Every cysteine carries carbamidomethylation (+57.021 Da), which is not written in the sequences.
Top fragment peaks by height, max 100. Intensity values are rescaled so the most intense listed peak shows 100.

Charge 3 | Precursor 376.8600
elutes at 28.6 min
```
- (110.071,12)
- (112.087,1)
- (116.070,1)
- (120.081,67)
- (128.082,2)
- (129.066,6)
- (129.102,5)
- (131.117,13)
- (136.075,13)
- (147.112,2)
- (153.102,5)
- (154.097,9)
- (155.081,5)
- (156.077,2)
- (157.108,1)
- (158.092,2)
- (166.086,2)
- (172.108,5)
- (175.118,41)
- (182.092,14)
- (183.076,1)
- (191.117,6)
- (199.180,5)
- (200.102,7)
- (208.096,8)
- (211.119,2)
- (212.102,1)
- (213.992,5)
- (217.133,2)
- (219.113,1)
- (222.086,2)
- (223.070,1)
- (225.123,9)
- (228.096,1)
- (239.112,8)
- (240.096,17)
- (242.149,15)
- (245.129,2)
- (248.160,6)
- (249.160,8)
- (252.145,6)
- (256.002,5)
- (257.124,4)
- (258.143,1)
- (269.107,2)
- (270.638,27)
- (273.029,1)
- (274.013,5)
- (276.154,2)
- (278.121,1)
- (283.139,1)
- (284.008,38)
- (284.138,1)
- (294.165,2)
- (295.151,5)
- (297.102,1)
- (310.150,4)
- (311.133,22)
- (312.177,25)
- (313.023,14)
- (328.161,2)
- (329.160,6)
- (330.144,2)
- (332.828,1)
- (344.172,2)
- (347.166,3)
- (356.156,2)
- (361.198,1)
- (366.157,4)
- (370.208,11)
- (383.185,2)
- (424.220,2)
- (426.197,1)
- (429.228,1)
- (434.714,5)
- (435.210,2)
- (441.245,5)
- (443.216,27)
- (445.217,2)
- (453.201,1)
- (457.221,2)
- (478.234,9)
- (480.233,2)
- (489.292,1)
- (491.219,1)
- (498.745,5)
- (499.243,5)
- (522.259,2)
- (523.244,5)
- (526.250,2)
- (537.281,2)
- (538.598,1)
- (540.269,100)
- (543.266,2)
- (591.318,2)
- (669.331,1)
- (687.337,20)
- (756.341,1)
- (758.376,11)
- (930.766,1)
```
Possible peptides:
1. IQQAFPMHR selected as M+1 (prob. 90%)
Calculated mass: 1126.5706 Da
Matched intensity: 58%
Backbone bonds with an ion: 7 of 8
Protein: tRNA (adenine(37)-N6)-methyltransferase (TRMO, Q9BU70)
Position in protein: 240-248
Neutral mass: 1127.558 Da (M+1 peak)
Order not shown by the fragments: I1-Q2
Identified fragments:
| m/z | ion |
|---|---|
| 175.12 | y1 |
| 312.18 | y2 |
| 443.22 | y3 |
| 540.27 | y4 |
| 270.64 | y4 2+ |
| 687.34 | y5 |
| 344.17 | y5 2+ |
| 758.38 | y6 |
| 242.15 | b2 |
| 370.21 | b3 |
| 441.25 | b4 |
| 157.11 | y1-H2O |
| 158.09 | y1-NH3 |
| 294.17 | y2-H2O |
| 295.15 | y2-NH3 |
| 522.26 | y4-H2O |
| 523.24 | y4-NH3 |
| 435.21 | y7-NH3 2+ |
| 225.12 | b2-NH3 |
| 424.22 | b4-NH3 |
| 172.11 | QA-CO internal |
| 191.12 | AF-CO internal |
| 200.10 | QA internal |
| 217.13 | FP-CO internal |
| 219.11 | AF internal |
| 245.13 | FP internal |
| 257.12 | QQ internal |
| 269.11 | MH internal |
| 328.16 | QQA internal |
| 366.16 | PMH internal |
| 110.07 | imm(H) |
| 112.09 | imm(R-NH3) |
| 120.08 | imm(F) |

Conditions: This sample is of Homo sapiens origin. The enzyme used for digestion was trypsin. Peptide fragmentation: HCD.